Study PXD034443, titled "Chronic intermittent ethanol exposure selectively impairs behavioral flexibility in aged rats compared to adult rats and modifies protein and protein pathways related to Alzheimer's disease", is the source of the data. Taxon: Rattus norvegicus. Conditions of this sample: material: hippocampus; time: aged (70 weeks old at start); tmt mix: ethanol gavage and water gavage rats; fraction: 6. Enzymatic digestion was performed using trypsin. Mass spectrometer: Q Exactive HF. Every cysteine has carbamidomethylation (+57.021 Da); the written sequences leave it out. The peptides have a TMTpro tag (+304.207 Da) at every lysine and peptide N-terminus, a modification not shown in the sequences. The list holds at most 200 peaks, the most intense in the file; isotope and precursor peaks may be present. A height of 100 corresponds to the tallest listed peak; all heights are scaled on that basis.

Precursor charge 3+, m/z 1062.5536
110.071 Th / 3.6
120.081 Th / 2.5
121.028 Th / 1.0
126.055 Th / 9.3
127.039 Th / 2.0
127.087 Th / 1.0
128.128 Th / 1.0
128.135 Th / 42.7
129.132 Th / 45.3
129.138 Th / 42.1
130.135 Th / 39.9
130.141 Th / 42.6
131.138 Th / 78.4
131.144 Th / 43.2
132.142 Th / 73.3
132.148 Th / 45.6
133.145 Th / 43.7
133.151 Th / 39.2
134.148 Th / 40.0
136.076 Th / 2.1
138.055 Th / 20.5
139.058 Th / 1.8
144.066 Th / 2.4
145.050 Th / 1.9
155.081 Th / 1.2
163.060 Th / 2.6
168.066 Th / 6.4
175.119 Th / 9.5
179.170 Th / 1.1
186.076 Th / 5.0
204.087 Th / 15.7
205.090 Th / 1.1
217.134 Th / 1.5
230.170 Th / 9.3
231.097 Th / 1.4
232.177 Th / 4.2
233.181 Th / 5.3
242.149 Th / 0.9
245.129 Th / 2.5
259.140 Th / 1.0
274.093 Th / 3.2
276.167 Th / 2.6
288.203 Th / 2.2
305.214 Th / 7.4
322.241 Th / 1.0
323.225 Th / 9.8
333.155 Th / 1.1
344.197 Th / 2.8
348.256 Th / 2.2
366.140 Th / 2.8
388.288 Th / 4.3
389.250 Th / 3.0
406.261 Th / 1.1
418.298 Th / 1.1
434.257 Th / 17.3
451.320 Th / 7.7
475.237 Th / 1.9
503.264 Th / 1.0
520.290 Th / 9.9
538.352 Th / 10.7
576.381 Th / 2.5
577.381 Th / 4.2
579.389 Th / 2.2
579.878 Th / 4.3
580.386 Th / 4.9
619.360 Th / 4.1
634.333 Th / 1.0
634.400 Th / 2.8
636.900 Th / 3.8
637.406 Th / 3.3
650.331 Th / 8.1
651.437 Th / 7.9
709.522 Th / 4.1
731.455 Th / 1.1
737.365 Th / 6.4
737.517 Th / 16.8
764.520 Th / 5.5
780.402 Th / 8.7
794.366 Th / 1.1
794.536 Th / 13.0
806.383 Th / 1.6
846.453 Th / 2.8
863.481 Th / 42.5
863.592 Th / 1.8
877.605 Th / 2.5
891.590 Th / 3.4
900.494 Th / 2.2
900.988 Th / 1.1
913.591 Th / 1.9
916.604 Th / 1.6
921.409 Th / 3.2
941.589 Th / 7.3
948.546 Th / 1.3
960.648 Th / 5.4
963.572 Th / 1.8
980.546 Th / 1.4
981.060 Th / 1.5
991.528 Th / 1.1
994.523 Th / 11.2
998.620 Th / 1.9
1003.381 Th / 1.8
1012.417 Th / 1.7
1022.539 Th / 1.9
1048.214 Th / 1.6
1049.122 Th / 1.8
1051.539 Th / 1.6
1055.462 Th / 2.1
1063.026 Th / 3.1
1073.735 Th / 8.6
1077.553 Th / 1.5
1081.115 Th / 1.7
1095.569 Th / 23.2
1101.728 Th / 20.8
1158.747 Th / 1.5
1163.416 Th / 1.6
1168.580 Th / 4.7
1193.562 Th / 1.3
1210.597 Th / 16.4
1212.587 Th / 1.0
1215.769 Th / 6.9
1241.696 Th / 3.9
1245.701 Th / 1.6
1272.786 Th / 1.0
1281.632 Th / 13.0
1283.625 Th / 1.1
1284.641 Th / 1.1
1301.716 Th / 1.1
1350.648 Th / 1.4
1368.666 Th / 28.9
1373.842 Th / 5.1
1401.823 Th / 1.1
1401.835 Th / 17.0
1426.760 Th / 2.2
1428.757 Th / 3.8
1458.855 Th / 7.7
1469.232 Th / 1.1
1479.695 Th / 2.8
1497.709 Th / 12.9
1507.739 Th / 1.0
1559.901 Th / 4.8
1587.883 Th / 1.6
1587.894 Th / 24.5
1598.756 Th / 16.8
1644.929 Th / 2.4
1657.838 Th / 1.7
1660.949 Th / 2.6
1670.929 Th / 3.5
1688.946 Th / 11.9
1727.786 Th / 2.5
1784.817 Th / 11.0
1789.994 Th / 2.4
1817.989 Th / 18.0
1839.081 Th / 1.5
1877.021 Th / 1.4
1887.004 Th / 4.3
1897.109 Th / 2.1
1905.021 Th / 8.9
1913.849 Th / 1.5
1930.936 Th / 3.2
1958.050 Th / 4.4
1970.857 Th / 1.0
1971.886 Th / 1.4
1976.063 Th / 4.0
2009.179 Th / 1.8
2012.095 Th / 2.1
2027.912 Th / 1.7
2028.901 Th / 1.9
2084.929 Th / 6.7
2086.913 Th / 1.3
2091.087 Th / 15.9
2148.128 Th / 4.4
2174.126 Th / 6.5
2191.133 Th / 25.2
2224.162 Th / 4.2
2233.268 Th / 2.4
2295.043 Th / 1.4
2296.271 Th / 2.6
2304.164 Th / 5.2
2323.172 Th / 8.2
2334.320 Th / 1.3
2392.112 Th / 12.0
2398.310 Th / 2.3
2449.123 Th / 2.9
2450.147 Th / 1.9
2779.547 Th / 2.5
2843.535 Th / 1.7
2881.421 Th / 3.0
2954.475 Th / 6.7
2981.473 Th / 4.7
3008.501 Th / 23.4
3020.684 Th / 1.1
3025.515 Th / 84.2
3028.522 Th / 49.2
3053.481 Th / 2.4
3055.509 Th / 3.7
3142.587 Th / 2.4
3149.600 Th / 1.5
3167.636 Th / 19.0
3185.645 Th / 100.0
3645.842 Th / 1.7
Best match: KGPPLGGGEGETESADTMPFVMLTR [very high, 99%]
Intensity explained: 68% | Bonds covered: 22 of 24 | Protein: UPF2, regulator of nonsense mediated mRNA decay (Upf2, A0ABK0L3P4) | Species: Rattus norvegicus | Stretches of unproven order: P4-L5, P19-F20
Fragment assignments:
| m/z | ion |
|---|---|
| 120.081 | imm F |
| 127.087 | int. GP-28 |
| 128.128 | reporter |
| 128.135 | reporter |
| 129.132 | reporter |
| 129.138 | reporter |
| 130.135 | reporter |
| 130.141 | reporter |
| 131.138 | reporter |
| 131.144 | reporter |
| 132.142 | reporter |
| 132.148 | reporter |
| 133.145 | reporter |
| 133.151 | reporter |
| 134.148 | reporter |
| 155.081 | int. GP |
| 175.119 | y(1) |
| 217.134 | int. PF-28 |
| 231.097 | int. ET |
| 245.129 | int. PF |
| 259.140 | y(2)-17 |
| 276.167 | y(2) |
| 305.214 | tag ion |
| 344.197 | int. PFV |
| 389.250 | y(3) |
| 475.237 | int. MPFV |
| 503.264 | y(4)-17 |
| 520.290 | y(4) |
| 579.878 | b(6)(2+) |
| 619.360 | y(5) |
| 636.900 | b(8)(2+) |
| 637.406 | b(8)(2+) 13C |
| 709.522 | a(1) |
| 737.517 | b(1) |
| 794.536 | b(2) |
| 846.453 | y(7)-17 |
| 863.481 | y(7) |
| 863.592 | a(3) |
| 891.590 | b(3) |
| 900.494 | b(13)-18(2+) |
| 994.523 | y(8) |
| 1073.735 | a(5) |
| 1077.553 | y(9)-18 |
| 1095.569 | y(9) |
| 1101.728 | b(5) |
| 1158.747 | b(6) |
| 1193.562 | y(10)-17 |
| 1210.597 | y(10) |
| 1215.769 | b(7) |
| 1272.786 | b(8) |
| 1281.632 | y(11) |
| 1350.648 | y(12)-18 |
| 1368.666 | y(12) |
| 1373.842 | a(9) |
| 1401.835 | b(9) |
| 1458.855 | b(10) |
| 1479.695 | y(13)-18 |
| 1497.709 | y(13) |
| 1559.901 | a(11) |
| 1587.894 | b(11) |
| 1598.756 | y(14) |
| 1660.949 | a(12) |
| 1670.929 | b(12)-18 |
| 1688.946 | b(12) |
| 1727.786 | y(15) |
| 1784.817 | y(16) |
| 1789.994 | a(13) |
| 1817.989 | b(13) |
| 1877.021 | a(14) |
| 1887.004 | b(14)-18 |
| 1905.021 | b(14) |
| 1913.849 | y(17) |
| 1958.050 | b(15)-18 |
| 1976.063 | b(15) |
| 2027.912 | y(19) |
| 2028.901 | y(19) 13C |
| 2084.929 | y(20) |
| 2091.087 | b(16) |
| 2174.126 | b(17)-18 |
| 2323.172 | b(18) |
| 2392.112 | y(23) |
| 2449.123 | y(24) |
| 3185.645 | precursor |